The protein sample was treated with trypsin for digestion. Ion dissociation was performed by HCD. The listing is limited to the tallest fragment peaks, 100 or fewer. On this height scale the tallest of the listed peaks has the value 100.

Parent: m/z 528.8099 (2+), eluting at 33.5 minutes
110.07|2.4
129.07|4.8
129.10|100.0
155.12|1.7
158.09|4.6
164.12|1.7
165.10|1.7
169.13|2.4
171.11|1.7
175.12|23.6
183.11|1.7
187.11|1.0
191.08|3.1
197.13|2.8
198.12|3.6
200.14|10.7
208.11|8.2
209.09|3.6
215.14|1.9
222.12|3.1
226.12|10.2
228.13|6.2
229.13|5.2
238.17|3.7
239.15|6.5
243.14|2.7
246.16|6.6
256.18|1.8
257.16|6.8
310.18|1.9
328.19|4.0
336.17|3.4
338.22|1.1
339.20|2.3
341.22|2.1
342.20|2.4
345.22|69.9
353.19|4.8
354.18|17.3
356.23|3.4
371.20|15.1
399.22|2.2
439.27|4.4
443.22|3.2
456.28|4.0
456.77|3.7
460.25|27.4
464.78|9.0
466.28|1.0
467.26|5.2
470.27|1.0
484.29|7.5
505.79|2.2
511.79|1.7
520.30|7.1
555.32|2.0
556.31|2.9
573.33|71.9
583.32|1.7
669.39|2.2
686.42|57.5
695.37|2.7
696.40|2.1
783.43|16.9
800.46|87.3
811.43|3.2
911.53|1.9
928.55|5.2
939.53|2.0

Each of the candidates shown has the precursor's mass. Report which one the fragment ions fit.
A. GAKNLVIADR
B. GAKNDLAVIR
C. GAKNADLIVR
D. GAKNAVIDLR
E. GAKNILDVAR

Answer: E, GAKNILDVAR. Matched b and y ions by option: 10 for A, 8 for B, 9 for C, 8 for D and 13 for E.

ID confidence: confident
Peak identities: 800.46 = y7; 573.33 = y5; 345.22 = y3; 686.42 = y6; 460.25 = y4; 175.12 = y1; 354.18 = b4-NH3; 783.43 = y7-NH3; 371.20 = b4; 200.14 = internal AK; 464.78 = y8(2+); 484.29 = b5; 520.30 = prec-NH3(2+); 257.16 = b3; 246.16 = y2; 239.15 = b3-H2O; 228.13 = internal NI; 229.13 = y2-NH3; 928.55 = y8; 467.26 = b5-NH3; 129.07 = b2; 353.19 = b4-H2O; 158.09 = y1-NH3; 328.19 = y3-NH3; 356.23 = internal KNI; 443.22 = y4-NH3; 556.31 = y5-NH3; 243.14 = internal KN; 695.37 = b7-NH3; 342.20 = internal ILD; 399.22 = internal LDVA; 669.39 = y6-NH3; 341.22 = internal NIL; 911.53 = y8-NH3; 171.11 = internal VA; 466.28 = b5-H2O